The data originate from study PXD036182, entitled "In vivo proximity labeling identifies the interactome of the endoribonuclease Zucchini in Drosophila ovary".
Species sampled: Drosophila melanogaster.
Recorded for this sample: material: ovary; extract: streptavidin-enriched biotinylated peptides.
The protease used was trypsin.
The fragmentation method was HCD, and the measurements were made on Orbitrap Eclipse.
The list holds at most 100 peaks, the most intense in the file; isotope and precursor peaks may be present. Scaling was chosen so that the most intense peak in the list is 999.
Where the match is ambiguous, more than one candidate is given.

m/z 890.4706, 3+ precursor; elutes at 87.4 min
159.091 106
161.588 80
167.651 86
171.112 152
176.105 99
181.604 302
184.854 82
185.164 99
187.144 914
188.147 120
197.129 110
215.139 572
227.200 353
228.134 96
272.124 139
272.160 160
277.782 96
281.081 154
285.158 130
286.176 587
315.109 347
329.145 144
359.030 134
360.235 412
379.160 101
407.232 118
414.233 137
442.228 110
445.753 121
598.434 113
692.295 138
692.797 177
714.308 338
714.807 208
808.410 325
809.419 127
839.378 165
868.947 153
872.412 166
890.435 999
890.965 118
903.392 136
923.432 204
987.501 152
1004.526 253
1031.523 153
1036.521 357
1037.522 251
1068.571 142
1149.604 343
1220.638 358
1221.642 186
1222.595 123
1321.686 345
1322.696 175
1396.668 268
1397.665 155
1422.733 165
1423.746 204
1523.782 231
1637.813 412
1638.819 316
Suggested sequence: TIAVNYTGLVNTTTAILDFWDK[+57.0215]R
Confidence: 75%
Other contenders: something else, 25%
Identified fragments: a2+ at 187.144, b3+ at 286.176, b2+ at 215.139, y13+ at 1637.813, y2+ at 360.235, y9+ at 1220.638, y7+ at 1036.521, y10+ at 1321.686, y8+ at 1149.604, y5+ at 808.410, y13+ M+1 at 1638.819, y17++ at 1004.526, y7+ M+1 at 1037.522, y12+ at 1523.782, y6+ at 923.432, y11+ M+1 at 1423.746, y9+ M+1 at 1221.642, y10+ M+1 at 1322.696, y11+ at 1422.733, TGL internal at 272.160, y14++ at 868.947, AV internal at 171.112, y5+ M+1 at 809.419, a2+ M+1 at 188.147, b2-H2O+ at 197.129, immonium W at 159.091, NYT internal at 379.160